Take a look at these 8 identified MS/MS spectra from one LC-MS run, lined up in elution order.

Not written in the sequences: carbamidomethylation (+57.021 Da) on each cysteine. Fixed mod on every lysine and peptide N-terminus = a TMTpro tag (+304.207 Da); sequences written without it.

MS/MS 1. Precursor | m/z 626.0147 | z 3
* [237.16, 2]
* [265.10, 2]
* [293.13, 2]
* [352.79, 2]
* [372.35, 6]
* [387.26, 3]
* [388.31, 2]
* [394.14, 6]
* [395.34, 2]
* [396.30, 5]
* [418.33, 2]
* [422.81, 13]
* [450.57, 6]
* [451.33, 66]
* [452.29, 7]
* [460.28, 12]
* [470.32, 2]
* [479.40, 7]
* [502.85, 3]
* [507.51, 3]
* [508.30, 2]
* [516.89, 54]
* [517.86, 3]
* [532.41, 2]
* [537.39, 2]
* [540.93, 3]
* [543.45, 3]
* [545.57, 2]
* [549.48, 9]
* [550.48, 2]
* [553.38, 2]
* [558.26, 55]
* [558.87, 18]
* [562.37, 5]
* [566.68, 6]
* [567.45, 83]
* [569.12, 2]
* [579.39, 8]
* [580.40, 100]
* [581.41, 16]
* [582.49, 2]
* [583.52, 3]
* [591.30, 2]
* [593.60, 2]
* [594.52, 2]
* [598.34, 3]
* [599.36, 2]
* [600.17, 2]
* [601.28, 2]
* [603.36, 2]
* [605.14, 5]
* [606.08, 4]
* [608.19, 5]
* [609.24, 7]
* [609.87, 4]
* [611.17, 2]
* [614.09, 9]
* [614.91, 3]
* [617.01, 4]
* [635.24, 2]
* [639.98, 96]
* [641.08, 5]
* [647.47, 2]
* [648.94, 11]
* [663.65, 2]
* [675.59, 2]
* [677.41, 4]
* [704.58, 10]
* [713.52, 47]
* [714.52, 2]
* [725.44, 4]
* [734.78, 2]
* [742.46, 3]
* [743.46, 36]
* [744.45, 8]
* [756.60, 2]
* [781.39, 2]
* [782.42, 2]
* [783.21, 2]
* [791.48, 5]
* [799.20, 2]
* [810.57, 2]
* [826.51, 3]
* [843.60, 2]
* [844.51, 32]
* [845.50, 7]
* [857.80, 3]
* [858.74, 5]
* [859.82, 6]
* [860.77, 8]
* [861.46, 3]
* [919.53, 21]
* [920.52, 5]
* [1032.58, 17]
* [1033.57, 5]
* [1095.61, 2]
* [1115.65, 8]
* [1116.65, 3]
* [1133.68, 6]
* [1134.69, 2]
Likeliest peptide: LNDGSQITYEK - 99%
PTMs: only the fixed ones | Elemental formula: C70[13C]14H136N16[15N]4O27 | Intensity explained: 77% | Protein: Apoptosis-inducing factor 1, mitochondrial (AIFM1, O95831) | Location: 245-255
Fragment annotation:
mz,ion
451.33,y1
580.40,y2
743.46,y3
844.51,y4
422.81,y4++
479.40,y5++
543.45,y6++
418.33,b1
532.41,b2
791.48,b5
396.30,b5++
919.53,b6
460.28,b6++
1032.58,b7
516.89,b7++
1133.68,b8
567.45,b8++
648.94,b9++
713.52,b10++
562.37,y2-H2O
725.44,y3-H2O
826.51,y4-H2O
1115.65,b8-H2O
558.26,b8-H2O++
639.98,b9-H2O++
704.58,b10-H2O++ or b4
452.29,y1 M+1
581.41,y2 M+1
744.45,y3 M+1
845.50,y4 M+1
920.52,b6 M+1
1033.57,b7 M+1
1134.69,b8 M+1

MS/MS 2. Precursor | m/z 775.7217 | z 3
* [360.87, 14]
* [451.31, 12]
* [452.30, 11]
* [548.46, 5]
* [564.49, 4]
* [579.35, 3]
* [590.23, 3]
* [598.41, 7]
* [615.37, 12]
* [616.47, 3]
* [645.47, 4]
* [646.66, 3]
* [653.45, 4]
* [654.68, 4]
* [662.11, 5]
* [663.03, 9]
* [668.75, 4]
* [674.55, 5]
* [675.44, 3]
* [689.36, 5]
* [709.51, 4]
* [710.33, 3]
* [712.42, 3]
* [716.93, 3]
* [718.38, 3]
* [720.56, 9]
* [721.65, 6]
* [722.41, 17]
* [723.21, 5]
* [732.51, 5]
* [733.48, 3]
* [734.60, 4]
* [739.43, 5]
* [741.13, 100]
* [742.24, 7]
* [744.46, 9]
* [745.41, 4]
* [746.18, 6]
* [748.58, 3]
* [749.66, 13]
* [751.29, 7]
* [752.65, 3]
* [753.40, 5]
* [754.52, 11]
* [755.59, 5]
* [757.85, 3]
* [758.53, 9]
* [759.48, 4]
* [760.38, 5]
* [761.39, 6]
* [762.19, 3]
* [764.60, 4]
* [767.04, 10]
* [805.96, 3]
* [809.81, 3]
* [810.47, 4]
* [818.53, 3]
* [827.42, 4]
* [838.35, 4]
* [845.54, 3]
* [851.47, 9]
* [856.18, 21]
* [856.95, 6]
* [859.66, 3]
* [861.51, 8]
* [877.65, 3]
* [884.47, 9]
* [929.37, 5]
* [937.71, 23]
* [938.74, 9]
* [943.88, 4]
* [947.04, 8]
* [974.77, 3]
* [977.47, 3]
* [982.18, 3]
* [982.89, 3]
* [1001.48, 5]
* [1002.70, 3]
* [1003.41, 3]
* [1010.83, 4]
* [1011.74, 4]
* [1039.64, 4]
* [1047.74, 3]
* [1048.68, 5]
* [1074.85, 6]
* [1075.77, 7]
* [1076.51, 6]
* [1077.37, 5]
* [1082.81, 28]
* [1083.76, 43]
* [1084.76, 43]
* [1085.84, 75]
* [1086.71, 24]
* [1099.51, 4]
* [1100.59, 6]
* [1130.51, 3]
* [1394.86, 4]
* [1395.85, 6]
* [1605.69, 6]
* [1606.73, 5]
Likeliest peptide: FYPCEECAEDLRK - 90%
PTMs: only the fixed ones | Elemental formula: C89[13C]14H159N21[15N]4O31S2 | Intensity explained: 14% | Protein: FAD-linked sulfhydryl oxidase ALR (GFER, P55789) | Location: 139-151
Fragment annotation:
mz,ion
451.31,y1
720.56,y3
360.87,y3++
663.03,y8++
856.18,y11++
937.71,y12++
615.37,b2
712.42,b3
1001.48,b5
1130.51,b6
1605.69,b10
616.47,b2 M+1
1606.73,b10 M+1

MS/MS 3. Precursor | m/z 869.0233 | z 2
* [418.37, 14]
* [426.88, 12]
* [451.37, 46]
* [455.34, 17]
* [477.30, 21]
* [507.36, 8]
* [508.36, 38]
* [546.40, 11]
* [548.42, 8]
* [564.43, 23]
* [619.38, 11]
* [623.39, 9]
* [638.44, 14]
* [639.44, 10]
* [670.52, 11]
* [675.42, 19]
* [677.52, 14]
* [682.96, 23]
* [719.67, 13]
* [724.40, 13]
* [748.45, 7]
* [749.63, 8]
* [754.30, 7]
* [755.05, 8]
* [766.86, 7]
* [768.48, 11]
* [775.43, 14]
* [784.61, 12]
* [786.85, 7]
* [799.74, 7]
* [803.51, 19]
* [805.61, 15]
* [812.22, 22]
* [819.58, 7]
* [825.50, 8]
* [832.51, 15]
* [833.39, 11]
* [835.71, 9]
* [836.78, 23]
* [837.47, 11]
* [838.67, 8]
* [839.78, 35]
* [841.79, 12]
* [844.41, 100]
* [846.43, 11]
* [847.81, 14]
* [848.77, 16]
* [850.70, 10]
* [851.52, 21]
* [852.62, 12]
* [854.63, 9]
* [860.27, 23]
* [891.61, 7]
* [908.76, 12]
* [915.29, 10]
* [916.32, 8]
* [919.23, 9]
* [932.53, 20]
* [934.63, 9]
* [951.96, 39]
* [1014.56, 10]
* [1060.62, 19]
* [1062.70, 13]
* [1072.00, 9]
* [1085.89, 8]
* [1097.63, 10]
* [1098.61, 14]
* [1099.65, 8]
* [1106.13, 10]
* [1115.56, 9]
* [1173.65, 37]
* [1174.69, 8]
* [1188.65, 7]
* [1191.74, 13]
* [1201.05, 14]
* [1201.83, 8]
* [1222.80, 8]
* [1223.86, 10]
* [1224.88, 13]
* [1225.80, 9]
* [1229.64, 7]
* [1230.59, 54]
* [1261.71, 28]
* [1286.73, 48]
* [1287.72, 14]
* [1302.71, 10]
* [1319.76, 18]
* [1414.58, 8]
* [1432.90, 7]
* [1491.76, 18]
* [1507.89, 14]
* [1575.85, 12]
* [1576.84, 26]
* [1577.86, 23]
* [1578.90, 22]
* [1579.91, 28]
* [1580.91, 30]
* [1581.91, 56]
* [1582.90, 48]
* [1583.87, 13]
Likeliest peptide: LQEQEQLLK - 99%
PTMs: only the fixed ones | Elemental formula: C65[13C]14H135N15[15N]4O23 | Intensity explained: 23% | Protein: Guanylate-binding protein 1 (GBP1, P32455) | Location: 554-562
Fragment annotation:
mz,ion
451.37,y1
564.43,y2
677.52,y3
805.61,y4
934.63,y5
1062.70,y6
1191.74,y7
1319.76,y8
418.37,b1
546.40,b2
675.42,b3
803.51,b4
932.53,b5
1060.62,b6
1173.65,b7
1286.73,b8
1302.71,y8-NH3
860.27,prec-H2O++
1287.72,b8 M+1

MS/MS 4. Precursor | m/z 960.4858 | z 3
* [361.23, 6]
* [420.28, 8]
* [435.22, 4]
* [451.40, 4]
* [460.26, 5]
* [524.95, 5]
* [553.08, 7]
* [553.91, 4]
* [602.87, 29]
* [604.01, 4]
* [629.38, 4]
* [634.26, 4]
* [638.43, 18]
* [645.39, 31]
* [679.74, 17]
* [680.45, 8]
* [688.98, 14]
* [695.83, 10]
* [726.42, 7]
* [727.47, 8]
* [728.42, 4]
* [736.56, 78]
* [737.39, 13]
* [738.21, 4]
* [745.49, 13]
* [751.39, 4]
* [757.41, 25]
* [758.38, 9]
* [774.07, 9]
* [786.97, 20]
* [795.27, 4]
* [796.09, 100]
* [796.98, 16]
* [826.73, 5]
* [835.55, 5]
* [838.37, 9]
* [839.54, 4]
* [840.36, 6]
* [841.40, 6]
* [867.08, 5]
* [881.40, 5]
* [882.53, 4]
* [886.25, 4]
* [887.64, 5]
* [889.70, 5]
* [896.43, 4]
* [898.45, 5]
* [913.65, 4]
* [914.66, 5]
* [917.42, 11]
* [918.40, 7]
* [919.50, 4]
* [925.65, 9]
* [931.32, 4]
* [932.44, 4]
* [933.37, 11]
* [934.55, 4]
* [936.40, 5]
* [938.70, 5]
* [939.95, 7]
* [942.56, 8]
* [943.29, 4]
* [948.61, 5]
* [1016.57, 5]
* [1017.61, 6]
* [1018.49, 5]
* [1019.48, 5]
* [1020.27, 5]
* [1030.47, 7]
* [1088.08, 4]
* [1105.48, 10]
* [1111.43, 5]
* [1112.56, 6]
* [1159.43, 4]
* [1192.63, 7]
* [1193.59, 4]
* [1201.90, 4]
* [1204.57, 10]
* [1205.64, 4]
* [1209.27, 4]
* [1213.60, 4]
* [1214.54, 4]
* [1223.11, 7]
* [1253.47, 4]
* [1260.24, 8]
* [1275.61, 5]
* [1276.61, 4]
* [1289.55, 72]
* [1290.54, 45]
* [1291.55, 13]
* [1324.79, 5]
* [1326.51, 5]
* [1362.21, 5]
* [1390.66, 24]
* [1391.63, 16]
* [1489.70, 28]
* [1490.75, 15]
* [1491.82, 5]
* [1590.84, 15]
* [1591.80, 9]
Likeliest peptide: DPSM(+15.99)SPLGVATLTPSSTCPSLVEGR - 99%
PTMs: oxidation on M4 | Elemental formula: C115[13C]7H204N30[15N]2O43S2 | Intensity explained: 65% | Protein: Kinesin-like protein KIF1A (KIF1A, Q12756) | Location: 1491-1515
Fragment annotation:
mz,ion
361.23,y3
460.26,y4
757.41,y7
917.42,y8
1192.63,y11
1289.55,y12
645.39,y12++
1390.66,y13
695.83,y13++
420.28,b1
751.39,b4
1204.57,b9
602.87,b9++
1275.61,b10
638.43,b10++
688.98,b11++
1489.70,b12
745.49,b12++
1590.84,b13
796.09,b13++
1260.24,b22++
1030.47,b7-H2O
736.56,b12-H2O++
786.97,b13-H2O++
838.37,b5 or y16++
1105.48,y10 or b8
758.38,y7 M+1
918.40,y8 M+1
1193.59,y11 M+1
1205.64,b9 M+1
1276.61,b10 M+1
1290.54,y12 M+1
1391.63,y13 M+1
1490.75,b12 M+1
1591.80,b13 M+1

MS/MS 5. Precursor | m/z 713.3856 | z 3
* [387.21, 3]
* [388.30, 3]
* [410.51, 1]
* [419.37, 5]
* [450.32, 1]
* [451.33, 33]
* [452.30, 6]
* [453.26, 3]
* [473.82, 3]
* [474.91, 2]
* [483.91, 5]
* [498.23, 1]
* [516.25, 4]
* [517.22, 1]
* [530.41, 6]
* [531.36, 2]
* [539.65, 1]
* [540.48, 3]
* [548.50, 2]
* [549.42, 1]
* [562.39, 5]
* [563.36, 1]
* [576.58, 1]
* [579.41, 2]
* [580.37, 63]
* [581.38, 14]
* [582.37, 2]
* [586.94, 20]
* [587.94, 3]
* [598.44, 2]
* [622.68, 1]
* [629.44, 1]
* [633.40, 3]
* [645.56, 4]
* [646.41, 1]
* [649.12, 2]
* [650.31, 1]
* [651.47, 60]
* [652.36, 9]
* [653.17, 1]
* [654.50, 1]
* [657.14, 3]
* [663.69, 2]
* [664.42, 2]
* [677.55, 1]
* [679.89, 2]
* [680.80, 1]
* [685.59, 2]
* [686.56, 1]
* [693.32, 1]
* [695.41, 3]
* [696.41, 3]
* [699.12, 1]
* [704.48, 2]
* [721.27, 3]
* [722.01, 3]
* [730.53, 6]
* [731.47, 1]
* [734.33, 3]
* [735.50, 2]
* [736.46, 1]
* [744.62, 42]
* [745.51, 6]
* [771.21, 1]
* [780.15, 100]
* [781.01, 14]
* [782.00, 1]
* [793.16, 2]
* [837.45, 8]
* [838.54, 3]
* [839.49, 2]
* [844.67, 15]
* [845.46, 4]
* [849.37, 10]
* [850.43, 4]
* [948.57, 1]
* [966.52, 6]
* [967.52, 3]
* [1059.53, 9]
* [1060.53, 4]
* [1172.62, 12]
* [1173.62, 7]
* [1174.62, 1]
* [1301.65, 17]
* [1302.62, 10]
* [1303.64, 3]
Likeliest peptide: NEWDPIIEWAEK - 99%
PTMs: only the fixed ones | Elemental formula: C87[13C]14H150N18[15N]4O28 | Intensity explained: 76% | Protein: ATP synthase mitochondrial F1 complex assembly factor 2 (ATPAF2, Q8N5M1) | Location: 156-167
Fragment annotation:
mz,ion
451.33,y1
580.37,y2
837.45,y4
966.52,y5
483.91,y5++
540.48,y6++
645.56,y8++
734.33,b3
849.37,b4
1059.53,b6
1172.62,b7
586.94,b7++
1301.65,b8
744.62,b9++
780.15,b10++
844.67,b11++
562.39,y2-H2O
633.40,y3-H2O
651.47,y3 or b8++
452.30,y1 M+1
563.36,y2-H2O M+1
581.38,y2 M+1
838.54,y4 M+1
850.43,b4 M+1
967.52,y5 M+1
1060.53,b6 M+1
1173.62,b7 M+1
1302.62,b8 M+1

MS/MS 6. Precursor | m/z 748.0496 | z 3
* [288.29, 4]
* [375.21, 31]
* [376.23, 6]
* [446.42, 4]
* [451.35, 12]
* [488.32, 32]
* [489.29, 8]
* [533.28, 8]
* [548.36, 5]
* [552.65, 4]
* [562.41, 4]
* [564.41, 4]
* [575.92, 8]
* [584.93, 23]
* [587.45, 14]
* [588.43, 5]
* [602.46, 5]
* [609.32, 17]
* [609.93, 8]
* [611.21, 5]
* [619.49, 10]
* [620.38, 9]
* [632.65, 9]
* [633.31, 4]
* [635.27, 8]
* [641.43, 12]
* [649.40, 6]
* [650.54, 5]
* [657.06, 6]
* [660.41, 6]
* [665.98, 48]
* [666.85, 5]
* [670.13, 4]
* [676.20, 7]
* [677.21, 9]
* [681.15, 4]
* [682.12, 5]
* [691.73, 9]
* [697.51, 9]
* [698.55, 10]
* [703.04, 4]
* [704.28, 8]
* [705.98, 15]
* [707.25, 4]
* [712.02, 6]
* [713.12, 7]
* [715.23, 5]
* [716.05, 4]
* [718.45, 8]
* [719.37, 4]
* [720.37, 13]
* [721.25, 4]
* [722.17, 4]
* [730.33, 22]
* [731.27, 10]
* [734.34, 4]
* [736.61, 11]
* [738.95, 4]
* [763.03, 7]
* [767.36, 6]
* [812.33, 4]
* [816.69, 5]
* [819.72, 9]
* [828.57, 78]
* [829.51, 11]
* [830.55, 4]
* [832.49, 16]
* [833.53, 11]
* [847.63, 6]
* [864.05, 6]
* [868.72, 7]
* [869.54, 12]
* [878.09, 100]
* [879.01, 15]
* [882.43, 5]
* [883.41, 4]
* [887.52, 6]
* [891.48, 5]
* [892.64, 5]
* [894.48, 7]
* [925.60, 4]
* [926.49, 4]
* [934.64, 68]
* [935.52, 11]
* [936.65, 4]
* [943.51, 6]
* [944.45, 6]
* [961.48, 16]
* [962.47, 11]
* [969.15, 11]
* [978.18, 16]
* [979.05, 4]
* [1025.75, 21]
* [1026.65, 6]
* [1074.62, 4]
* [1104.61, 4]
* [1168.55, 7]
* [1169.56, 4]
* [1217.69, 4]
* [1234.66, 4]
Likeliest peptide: EVSFDGNDLENMVLSLR - 90%
PTMs: only the fixed ones | Elemental formula: C90[13C]7H157N23[15N]2O33S | Intensity explained: 51% | Protein: Probable E3 ubiquitin-protein ligase HECTD4 (HECTD4, Q9Y4D8) | Location: 1008-1024
Fragment annotation:
mz,ion
288.29,y2
375.21,y3
488.32,y4
587.45,y5
718.45,y6
832.49,y7
961.48,y8
1074.62,y9
533.28,b2
767.36,b4
882.43,b5
1168.55,b8
584.93,b8++
641.43,b9++
705.98,b10++
828.57,b12++
878.09,b13++
934.64,b14++
978.18,b15++
969.15,b15-H2O++
1025.75,b16-H2O++
376.23,y3 M+1
489.29,y4 M+1
588.43,y5 M+1
719.37,y6 M+1
833.53,y7 M+1
962.47,y8 M+1
1169.56,b8 M+1

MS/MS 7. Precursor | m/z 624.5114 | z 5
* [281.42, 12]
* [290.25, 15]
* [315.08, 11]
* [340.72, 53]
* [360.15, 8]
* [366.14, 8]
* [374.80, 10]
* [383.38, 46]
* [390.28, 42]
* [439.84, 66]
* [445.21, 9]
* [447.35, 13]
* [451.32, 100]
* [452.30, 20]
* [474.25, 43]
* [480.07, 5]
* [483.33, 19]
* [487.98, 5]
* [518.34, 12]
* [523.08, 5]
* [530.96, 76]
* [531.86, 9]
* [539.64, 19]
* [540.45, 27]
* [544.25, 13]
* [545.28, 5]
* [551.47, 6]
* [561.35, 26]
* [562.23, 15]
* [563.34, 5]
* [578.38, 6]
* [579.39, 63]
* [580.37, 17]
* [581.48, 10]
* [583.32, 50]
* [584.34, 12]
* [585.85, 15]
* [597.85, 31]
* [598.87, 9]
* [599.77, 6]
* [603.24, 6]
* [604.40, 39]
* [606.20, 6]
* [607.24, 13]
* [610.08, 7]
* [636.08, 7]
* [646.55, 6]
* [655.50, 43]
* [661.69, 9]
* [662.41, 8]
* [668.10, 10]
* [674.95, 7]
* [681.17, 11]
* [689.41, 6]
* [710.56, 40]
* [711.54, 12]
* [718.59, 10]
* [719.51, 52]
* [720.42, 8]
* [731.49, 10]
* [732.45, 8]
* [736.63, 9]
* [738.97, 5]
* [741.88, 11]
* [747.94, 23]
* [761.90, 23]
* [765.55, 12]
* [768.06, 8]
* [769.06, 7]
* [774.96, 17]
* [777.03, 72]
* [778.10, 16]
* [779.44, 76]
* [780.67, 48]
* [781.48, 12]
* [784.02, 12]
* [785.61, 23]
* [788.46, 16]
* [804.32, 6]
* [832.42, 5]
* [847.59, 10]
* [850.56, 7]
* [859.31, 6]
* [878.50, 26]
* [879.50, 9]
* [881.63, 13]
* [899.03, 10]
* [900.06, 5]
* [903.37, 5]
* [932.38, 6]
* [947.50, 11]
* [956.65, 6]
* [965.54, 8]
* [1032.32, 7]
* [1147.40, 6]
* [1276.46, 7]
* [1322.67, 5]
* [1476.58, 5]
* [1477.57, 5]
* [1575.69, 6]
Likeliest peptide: DYPVVSIEDPFDQDDWGAWQK - 99%
PTMs: only the fixed ones | Elemental formula: C131[13C]14H206N28[15N]4O44 | Intensity explained: 55% | Protein: Alpha-enolase (ENO1, P06733) | Location: 286-306
Fragment annotation:
mz,ion
451.32,y1
579.39,y2
290.25,y2++
765.55,y3
383.38,y3++
447.35,y5++
540.45,y6++
597.85,y7++
655.50,y8++
719.51,y9++
777.03,y10++
899.03,y12++
956.65,y13++
583.32,b2
340.72,b3++
779.44,b4
390.28,b4++
878.50,b5
439.84,b5++
965.54,b6
1322.67,b9
710.56,b10++
784.02,b11++
561.35,y2-H2O
768.06,y10-H2O++
662.41,b3-H2O
774.96,b11-H2O++
832.42,b12-H2O++
947.50,b6-H2O or y13-H2O++
452.30,y1 M+1
580.37,y2 M+1
584.34,b2 M+1
879.50,b5 M+1

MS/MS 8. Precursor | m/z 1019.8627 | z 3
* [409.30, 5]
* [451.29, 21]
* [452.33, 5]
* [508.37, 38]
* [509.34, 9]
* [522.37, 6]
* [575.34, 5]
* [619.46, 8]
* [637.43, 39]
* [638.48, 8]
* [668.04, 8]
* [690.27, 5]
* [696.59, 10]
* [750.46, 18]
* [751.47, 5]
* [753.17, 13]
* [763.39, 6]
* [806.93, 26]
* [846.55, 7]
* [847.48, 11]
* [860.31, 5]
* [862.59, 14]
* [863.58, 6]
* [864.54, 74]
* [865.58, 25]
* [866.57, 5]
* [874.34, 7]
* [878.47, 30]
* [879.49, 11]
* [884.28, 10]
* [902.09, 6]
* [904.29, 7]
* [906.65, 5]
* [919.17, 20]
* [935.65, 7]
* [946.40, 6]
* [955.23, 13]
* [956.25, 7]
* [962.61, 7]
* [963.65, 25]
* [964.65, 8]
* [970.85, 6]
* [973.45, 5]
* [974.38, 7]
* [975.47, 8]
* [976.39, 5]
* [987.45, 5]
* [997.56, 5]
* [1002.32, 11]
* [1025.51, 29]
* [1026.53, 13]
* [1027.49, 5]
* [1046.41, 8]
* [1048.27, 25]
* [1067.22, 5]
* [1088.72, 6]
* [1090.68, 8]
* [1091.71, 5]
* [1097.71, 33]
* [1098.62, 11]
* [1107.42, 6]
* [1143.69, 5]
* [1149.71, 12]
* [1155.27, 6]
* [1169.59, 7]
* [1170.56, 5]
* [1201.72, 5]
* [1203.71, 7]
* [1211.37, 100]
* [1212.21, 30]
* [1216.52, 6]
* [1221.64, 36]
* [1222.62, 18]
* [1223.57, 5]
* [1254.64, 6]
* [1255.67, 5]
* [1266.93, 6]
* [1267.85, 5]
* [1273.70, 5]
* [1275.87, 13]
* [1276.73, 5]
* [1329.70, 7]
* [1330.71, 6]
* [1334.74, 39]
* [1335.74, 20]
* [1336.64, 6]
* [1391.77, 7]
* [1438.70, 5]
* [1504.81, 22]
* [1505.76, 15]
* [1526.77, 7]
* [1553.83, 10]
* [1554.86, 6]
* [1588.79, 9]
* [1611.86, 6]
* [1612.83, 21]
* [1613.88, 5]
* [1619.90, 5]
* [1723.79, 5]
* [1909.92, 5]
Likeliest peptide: SELEDFPVLGIDCEWVNLEGK - 99%
PTMs: only the fixed ones | Elemental formula: C125[13C]14H215N27[15N]4O43S | Intensity explained: 69% | Protein: Exonuclease 3'-5' domain-containing protein 2 (EXD2, Q9NVH0) | Location: 97-117
Fragment annotation:
mz,ion
451.29,y1
508.37,y2
637.43,y3
750.46,y4
864.54,y5
963.65,y6
1149.71,y7
575.34,y7++
1438.70,y9
1553.83,y10
1723.79,y12
862.59,y12++
919.17,y13++
1090.68,y16++
763.39,b4
878.47,b5
1025.51,b6
1221.64,b8
1334.74,b9
668.04,b9++
1391.77,b10
696.59,b10++
1504.81,b11
753.17,b11++
1619.90,b12
955.23,b14++
1048.27,b15++
1097.71,b16++
1211.37,b18++
1275.87,b19++
619.46,y3-H2O
846.55,y5-H2O
847.48,y5-NH3
997.56,a6
452.33,y1 M+1
509.34,y2 M+1
638.48,y3 M+1
751.47,y4 M+1
865.58,y5 M+1
879.49,b5 M+1
964.65,y6 M+1
1026.53,b6 M+1
1222.62,b8 M+1
1335.74,b9 M+1
1505.76,b11 M+1
1554.86,y10 M+1

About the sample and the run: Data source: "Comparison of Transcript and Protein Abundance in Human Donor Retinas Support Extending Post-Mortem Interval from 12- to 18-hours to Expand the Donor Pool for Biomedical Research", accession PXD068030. This one is from Homo sapiens. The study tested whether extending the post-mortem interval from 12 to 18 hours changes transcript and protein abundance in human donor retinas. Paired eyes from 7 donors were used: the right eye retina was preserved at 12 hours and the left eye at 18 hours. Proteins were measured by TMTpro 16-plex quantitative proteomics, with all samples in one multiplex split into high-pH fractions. Recorded for this sample: material: retina (macular punch inferior to fovea); mixed in multiplex: post-mortem interval 12 h and 18 h, 7 donors; fraction: high pH fraction 26% acetonitrile. The proteins had been digested by trypsin. Run on Orbitrap Eclipse, fragmented with CID. Fragments were measured at unit resolution, so match them within 0.5 m/z.